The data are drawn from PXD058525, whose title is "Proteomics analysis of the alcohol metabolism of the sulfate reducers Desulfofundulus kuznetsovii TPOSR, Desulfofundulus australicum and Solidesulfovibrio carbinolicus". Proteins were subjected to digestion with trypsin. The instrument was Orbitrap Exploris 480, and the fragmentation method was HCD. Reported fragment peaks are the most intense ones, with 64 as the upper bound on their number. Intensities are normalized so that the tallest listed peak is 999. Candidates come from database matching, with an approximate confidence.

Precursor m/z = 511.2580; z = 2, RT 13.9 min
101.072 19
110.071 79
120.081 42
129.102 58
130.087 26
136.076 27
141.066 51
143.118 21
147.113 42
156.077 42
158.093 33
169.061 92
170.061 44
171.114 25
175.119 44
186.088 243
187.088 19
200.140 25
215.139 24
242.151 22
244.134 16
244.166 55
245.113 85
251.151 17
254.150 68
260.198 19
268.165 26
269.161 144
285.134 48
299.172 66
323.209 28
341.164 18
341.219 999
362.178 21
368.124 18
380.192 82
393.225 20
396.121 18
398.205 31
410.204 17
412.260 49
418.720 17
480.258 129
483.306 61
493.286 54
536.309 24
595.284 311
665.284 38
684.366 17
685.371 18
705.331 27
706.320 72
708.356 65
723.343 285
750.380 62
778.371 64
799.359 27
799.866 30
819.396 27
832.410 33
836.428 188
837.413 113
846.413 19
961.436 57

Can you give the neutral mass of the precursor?
First m/z − 1.00728, then × 2: 1020.501 Da.

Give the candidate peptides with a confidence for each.
ANLQDSFAR (0.99)

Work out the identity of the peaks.
101.072 Q immonium | 120.081 F immonium | 158.093 a(2) | 169.061 b(2)-NH3 | 175.119 y(1) | 186.088 b(2) | 299.172 b(3) | 362.178 y(6)(2+) | 393.225 y(3) | 410.204 b(4)-NH3 | 418.720 y(7)(2+) | 480.258 y(4) | 595.284 y(5) | 705.331 y(6)-H2O | 706.320 y(6)-NH3 | 723.343 y(6) | 819.396 y(7)-NH3 | 836.428 y(7)

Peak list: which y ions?
y1, y3, y4, y5, y6 and y7.

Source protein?
SsrA-binding protein (smpB, A0A1M4S8X6, Desulfofundulus australicus), residues 41 to 49; the same sequence is also encoded elsewhere (other genes: 2).

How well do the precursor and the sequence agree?
Taking 511.2567 as the calculated m/z, the error equals +2.5 ppm.